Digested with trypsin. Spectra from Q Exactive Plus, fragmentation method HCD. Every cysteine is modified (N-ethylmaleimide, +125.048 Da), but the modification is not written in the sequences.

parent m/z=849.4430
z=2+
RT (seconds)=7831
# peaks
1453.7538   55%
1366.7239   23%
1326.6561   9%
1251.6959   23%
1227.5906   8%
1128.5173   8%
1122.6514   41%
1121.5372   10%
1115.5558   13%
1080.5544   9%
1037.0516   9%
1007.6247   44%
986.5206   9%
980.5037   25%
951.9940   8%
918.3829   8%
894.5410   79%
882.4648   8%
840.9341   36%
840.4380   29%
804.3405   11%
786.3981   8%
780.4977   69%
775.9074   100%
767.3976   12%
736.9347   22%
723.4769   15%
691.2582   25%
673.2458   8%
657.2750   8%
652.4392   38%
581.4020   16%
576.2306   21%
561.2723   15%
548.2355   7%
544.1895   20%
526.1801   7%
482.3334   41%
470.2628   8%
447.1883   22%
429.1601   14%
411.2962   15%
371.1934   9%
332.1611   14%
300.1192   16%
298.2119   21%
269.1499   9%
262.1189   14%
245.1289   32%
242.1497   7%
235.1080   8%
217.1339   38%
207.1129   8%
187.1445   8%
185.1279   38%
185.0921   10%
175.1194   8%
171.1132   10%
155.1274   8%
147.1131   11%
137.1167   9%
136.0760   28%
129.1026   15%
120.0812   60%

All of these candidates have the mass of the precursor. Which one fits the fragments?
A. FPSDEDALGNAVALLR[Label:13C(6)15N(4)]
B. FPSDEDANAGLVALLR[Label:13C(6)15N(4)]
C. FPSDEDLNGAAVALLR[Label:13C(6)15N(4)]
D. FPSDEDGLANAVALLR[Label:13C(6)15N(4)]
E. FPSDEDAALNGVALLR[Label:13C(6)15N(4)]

Choose C, FPSDEDLNGAAVALLR[Label:13C(6)15N(4)].

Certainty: secure, 99%
Fragment assignments:
120.0812,imm F
171.1132,AV internal
185.0921,PS internal
185.1279,y1
217.1339,a2
242.1497,AAV internal
245.1289,b2
298.2119,y2
300.1192,PSD internal
332.1611,b3
411.2962,y3
429.1601,PSDE internal
447.1883,b4
482.3334,y4
544.1895,PSDED internal
548.2355,a5
576.2306,b5
581.4020,y5
652.4392,y6
657.2750,PSDEDL internal
673.2458,b6-H2O
691.2582,b6
723.4769,y7
767.3976,y15-NH3++
775.9074,y15++
780.4977,y8
804.3405,b7
840.4380,parent-H2O++
840.9341,parent-NH3++
894.5410,y9
918.3829,b8
1007.6247,y10
1122.6514,y11
1251.6959,y12
1366.7239,y13
1453.7538,y14